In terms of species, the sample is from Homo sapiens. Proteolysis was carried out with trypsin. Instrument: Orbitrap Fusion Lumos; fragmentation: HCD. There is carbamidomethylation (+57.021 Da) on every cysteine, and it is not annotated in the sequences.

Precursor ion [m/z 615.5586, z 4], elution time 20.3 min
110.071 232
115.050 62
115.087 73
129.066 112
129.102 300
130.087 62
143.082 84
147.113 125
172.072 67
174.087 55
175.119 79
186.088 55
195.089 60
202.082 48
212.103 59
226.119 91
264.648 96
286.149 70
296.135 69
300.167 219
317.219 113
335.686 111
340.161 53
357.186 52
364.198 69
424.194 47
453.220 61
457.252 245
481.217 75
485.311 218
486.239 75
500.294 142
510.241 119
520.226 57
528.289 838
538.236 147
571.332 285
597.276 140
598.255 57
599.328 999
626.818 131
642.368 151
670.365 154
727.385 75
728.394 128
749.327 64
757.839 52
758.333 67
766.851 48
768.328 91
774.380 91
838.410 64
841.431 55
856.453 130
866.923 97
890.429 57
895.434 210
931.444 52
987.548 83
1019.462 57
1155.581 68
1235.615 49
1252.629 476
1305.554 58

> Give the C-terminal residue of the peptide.
Residue: lysine (K).

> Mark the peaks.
[(110.071, "imm. H"), (115.050, "internal GG"), (115.087, "internal AA-CO"), (129.066, "internal AG"), (129.102, "y_1-H2O"), (130.087, "y_1-NH3"), (143.082, "internal AA"), (147.113, "y_1"), (172.072, "internal GGG"), (186.088, "internal GQ"), (195.089, "internal GH"), (212.103, "internal NP"), (226.119, "internal PAG"), (264.648, "b_6 2+"), (296.135, "internal TGH"), (300.167, "b_7 2+"), (317.219, "y_3"), (335.686, "b_8 2+"), (340.161, "internal NPAG"), (364.198, "b_9 2+"), (457.252, "b_5"), (485.311, "y_5"), (500.294, "a_6"), (528.289, "b_6"), (571.332, "a_7"), (599.328, "b_7"), (626.818, "y_14 2+"), (642.368, "a_8"), (670.365, "b_8"), (727.385, "b_9"), (728.394, "y_7"), (774.380, "y_17 2+"), (838.410, "y_19 2+"), (841.431, "b_11"), (856.453, "y_9"), (866.923, "y_20 2+"), (895.434, "y_21 2+"), (1155.581, "y_13"), (1252.629, "y_14")]

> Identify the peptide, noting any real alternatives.
1. RASAAAAAGGGATGHPGGGQGAENPAGLK: 99%